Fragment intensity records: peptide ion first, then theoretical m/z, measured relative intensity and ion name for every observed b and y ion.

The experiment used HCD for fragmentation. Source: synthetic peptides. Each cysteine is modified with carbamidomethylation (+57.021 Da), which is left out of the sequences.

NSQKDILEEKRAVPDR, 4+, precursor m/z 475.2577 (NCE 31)
<pre>
[175.119,21] "y1"
[194.103,2] "y3^2"
[202.082,3] "b2"
[281.172,1] "y7^3"
[287.135,2] "b5^2"
[324.186,3] "y8^3"
[330.141,2] "b3"
[357.206,3] "y6^2"
[367.200,1] "y9^3"
[387.199,12] "y3"
[404.895,9] "y10^3"
[421.254,25] "y7^2"
[442.589,6] "y11^3"
[458.236,3] "b4"
[480.932,4] "y12^3"
[485.775,26] "y8^2"
[523.630,11] "y13^3"
[550.296,100] "y9^2"
[566.316,3] "y14^3"
[573.263,16] "b5"
[593.309,6] "b10^2"
[595.327,30] "y15^3"
[606.838,56] "y10^2"
[663.380,11] "y11^2"
[686.347,14] "b6"
[713.405,2] "y6"
[720.894,17] "y12^2"
[784.941,8] "y13^2"
</pre>

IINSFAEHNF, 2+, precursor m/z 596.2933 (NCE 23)
<pre>
[166.086,2] "y1"
[227.175,57] "b2"
[280.129,2] "y2"
[341.218,15] "b3"
[417.188,7] "y3"
[428.250,6] "b4"
[483.209,10] "y8^2"
[513.754,5] "b9^2"
[539.751,8] "y9^2"
[546.231,7] "y4"
[575.319,3] "b5"
[617.268,24] "y5"
[646.356,2] "b6"
[764.336,16] "y6"
[851.368,21] "y7"
[912.457,2] "b8"
[965.411,100] "y8"
[1026.500,1] "b9"
[1078.495,8] "y9"
</pre>

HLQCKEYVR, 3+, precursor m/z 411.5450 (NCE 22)
<pre>
[175.119,35] "y1"
[251.150,31] "b2"
[270.123,5] "b4^2"
[274.187,12] "y2"
[334.171,12] "b5^2"
[347.698,8] "y5^2"
[379.209,13] "b3"
[398.692,46] "b6^2"
[427.713,9] "y6^2"
[437.251,72] "y3"
[480.224,15] "b7^2"
[529.758,11] "b8^2"
[539.240,47] "b4"
[548.284,100] "y8^2"
[566.293,100] "y4"
[667.334,21] "b5"
[694.388,9] "y5"
</pre>

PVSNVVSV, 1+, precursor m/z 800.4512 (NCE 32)
<pre>
[197.128,24] "b2"
[205.118,3] "y2"
[284.160,25] "b3"
[304.187,3] "y3"
[398.203,83] "b4"
[497.272,100] "b5"
[596.340,21] "b6"
[683.372,5] "b7"
</pre>

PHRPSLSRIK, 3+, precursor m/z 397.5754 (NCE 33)
<pre>
[147.113,5] "y1"
[196.114,1] "b3^2"
[235.119,7] "b2"
[400.753,1] "y7^2"
[466.265,2] "b8^2"
[478.804,18] "y8^2"
[503.330,5] "y4"
[547.333,100] "y9^2"
[616.414,3] "y5"
[703.446,4] "y6"
[800.499,28] "y7"
</pre>

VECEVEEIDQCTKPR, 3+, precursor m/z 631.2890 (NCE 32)
<pre>
[175.119,12] "y1"
[229.118,95] "b2"
[272.172,82] "y2"
[331.176,5] "y5^2"
[389.149,61] "b3"
[395.205,13] "y6^2"
[400.267,23] "y3"
[452.719,21] "y7^2"
[501.314,24] "y4"
[509.261,32] "y8^2"
[518.192,29] "b4"
[573.782,40] "y9^2"
[617.260,4] "b5"
[638.304,87] "y10^2"
[661.345,41] "y5"
[687.838,87] "y11^2"
[746.303,3] "b6"
[752.359,45] "y12^2"
[789.404,64] "y6"
[832.374,100] "y13^2"
[875.345,8] "b7"
[896.896,31] "y14^2"
[904.431,96] "y7"
[1017.515,44] "y8"
[1146.557,50] "y9"
[1275.600,50] "y10"
[1374.668,22] "y11"
[1503.711,3] "y12"
</pre>

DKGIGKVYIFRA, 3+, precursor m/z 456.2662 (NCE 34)
<pre>
[244.129,8] "b2"
[246.156,4] "y2"
[301.151,7] "b3"
[335.190,2] "y5^2"
[349.713,4] "b7^2"
[393.224,42] "y3"
[414.235,7] "b4"
[431.245,1] "b8^2"
[448.771,5] "y7^2"
[471.256,4] "b5"
[477.282,11] "y8^2"
[506.309,55] "y4"
[533.824,3] "y9^2"
[562.335,26] "y10^2"
[599.351,14] "b6"
[669.372,100] "y5"
[698.420,3] "b7"
[768.440,37] "y6"
[896.535,2] "y7"
[953.557,10] "y8"
</pre>

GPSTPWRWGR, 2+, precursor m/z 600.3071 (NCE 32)
<pre>
[155.081,76] "b2"
[175.119,100] "y1"
[232.140,29] "y2"
[242.114,40] "b3"
[343.161,16] "b4"
[418.220,51] "y3"
[429.230,62] "y6^2"
[479.754,24] "y7^2"
[523.270,18] "y8^2"
[571.796,29] "y9^2"
[760.400,11] "y5"
[782.394,16] "b7"
[857.453,51] "y6"
[958.501,11] "y7"
[968.474,18] "b8"
[1025.495,40] "b9"
[1045.533,13] "y8"
</pre>

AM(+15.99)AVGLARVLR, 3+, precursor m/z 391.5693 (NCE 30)
<pre>
[175.119,9] "y1"
[219.080,8] "b2"
[290.117,3] "b3"
[307.708,2] "y5^2"
[364.250,1] "y6^2"
[387.271,2] "y3"
[392.761,21] "y7^2"
[442.295,26] "y8^2"
[477.814,100] "y9^2"
[551.332,7] "y10^2"
</pre>

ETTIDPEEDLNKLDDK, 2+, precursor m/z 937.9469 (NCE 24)
<pre>
[147.113,6] "y1"
[231.098,3] "b2"
[262.140,17] "y2"
[332.145,13] "b3"
[377.167,8] "y3"
[445.229,5] "b4"
[490.251,8] "y4"
[560.256,31] "b5"
[618.346,3] "y5"
[658.322,56] "y11^2"
[715.836,21] "y12^2"
[732.389,5] "y6"
[772.378,12] "y13^2"
[786.352,2] "b7"
[822.902,24] "y14^2"
[845.473,8] "y7"
[864.894,5] "b15^2"
[873.426,9] "y15^2"
[915.394,3] "b8"
[960.500,6] "y8"
[1030.421,3] "b9"
[1089.542,7] "y9"
[1143.505,2] "b10"
[1218.585,4] "y10"
[1315.638,100] "y11"
[1385.643,2] "b12"
[1430.665,39] "y12"
[1498.727,4] "b13"
[1543.749,5] "y13"
[1613.754,8] "b14"
[1644.796,2] "y14"
[1728.781,3] "b15"
</pre>

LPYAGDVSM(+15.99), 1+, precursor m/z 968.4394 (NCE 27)
<pre>
[166.053,7] "y1"
[211.144,19] "b2"
[253.085,48] "y2"
[352.154,10] "y3"
[374.207,24] "b3"
[445.245,38] "b4"
[467.181,4] "y4"
[502.266,16] "b5"
[524.202,18] "y5"
[595.239,38] "y6"
[617.293,100] "b6"
[716.361,93] "b7"
[758.303,13] "y7"
[803.393,29] "b8"
[855.355,44] "y8"
</pre>

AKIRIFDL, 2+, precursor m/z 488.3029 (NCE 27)
<pre>
[132.102,13] "y1"
[200.139,20] "b2"
[247.129,21] "y2"
[313.223,5] "b3"
[365.242,8] "b6^2"
[394.197,3] "y3"
[422.756,54] "b7^2"
[452.784,26] "y7^2"
[469.325,9] "b4"
[582.409,10] "b5"
[663.382,26] "y5"
[729.477,24] "b6"
[776.466,100] "y6"
[844.504,29] "b7"
[904.561,3] "y7"
</pre>

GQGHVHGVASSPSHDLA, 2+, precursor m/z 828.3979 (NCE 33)
<pre>
[380.168,20] "b4"
[455.225,11] "y4"
[479.236,28] "b5"
[616.295,22] "b6"
[639.310,23] "y6"
[669.819,7] "b14^2"
[673.316,7] "b7"
[707.347,6] "y14^2"
[727.332,100] "b15^2"
[772.385,15] "b8"
[783.874,21] "b16^2"
[843.422,9] "b9"
[884.411,10] "y9"
[1017.486,13] "b11"
[1040.501,17] "y11"
[1177.560,19] "y12"
[1201.571,12] "b13"
</pre>